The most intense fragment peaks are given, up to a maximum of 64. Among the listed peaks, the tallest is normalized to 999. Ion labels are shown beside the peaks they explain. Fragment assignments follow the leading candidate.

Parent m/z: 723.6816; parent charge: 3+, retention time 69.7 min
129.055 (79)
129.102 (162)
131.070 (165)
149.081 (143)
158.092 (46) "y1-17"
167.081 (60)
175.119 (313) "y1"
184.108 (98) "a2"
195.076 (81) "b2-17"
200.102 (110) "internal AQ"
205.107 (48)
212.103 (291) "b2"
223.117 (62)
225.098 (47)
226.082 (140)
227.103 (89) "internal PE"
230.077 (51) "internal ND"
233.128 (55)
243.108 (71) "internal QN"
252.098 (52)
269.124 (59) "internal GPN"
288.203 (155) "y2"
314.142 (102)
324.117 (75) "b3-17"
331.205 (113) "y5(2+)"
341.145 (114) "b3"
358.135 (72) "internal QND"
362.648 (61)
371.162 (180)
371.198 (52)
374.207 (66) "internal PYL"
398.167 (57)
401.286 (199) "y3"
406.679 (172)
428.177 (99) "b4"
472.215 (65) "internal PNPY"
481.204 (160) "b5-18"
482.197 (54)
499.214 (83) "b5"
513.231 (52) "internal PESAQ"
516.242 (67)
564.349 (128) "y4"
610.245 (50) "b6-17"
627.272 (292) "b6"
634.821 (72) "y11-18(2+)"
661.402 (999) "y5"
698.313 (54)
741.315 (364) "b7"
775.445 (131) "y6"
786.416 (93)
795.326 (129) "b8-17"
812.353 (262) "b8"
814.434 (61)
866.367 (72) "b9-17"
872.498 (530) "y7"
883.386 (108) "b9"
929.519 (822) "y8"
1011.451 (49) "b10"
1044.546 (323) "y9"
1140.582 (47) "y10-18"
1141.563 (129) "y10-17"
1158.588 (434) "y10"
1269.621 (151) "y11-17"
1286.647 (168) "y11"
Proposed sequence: NPESAQNAAQNDGPNPYLLR
Assignment confidence: 99%
Chemical formula: C91H141N29O33; Precursor error: -0.8 ppm; Neutral mass: 2168.023 Da; Residues whose order the peaks leave open: N1-P2

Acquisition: The sample was obtained from Marchantia polymorpha. Proteolysis: trypsin. Spectra from Orbitrap Exploris 480, fragmentation method HCD.